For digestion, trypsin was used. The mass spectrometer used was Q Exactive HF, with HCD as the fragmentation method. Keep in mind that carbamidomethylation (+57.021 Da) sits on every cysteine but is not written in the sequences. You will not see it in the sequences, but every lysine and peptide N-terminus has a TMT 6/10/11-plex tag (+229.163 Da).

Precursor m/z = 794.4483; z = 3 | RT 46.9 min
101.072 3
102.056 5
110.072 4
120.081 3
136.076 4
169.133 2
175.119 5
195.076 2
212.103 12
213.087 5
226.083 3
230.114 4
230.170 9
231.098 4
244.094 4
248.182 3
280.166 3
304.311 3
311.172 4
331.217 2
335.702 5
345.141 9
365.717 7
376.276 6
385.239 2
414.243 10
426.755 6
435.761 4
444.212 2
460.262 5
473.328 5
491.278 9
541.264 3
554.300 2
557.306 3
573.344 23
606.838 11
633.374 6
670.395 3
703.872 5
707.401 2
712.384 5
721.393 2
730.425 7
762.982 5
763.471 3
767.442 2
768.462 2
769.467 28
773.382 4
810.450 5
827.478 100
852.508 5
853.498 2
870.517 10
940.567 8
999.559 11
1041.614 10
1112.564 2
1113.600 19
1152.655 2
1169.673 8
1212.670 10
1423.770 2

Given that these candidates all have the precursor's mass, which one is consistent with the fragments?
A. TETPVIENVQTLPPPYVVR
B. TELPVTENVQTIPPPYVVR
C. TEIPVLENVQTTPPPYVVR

Best fit: B

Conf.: 99%
Ion assignments:
101.07: Q immonium
102.06: E immonium
136.08: Y immonium
175.12: y1
212.10: int. QT-H2O
213.09: int. TE-H2O
226.08: int. EN-H2O
230.11: int. QT
230.17: whole tag
231.10: int. TE
244.09: int. EN
331.22: b1
345.14: int. TEN
365.72: y6^2+
414.24: y7^2+
444.21: int. VTEN
460.26: b2
541.26: int. PVTEN
554.30: int. PPPYV
573.34: b3
633.37: y5
670.40: b4
730.43: y6
769.47: b5
810.45: y7-NH3
827.48: y7
852.51: b6-H2O
870.52: b6
940.57: y8
999.56: b7
1041.61: y9
1113.60: b8
1169.67: y10
1212.67: b9
1423.77: b11-H2O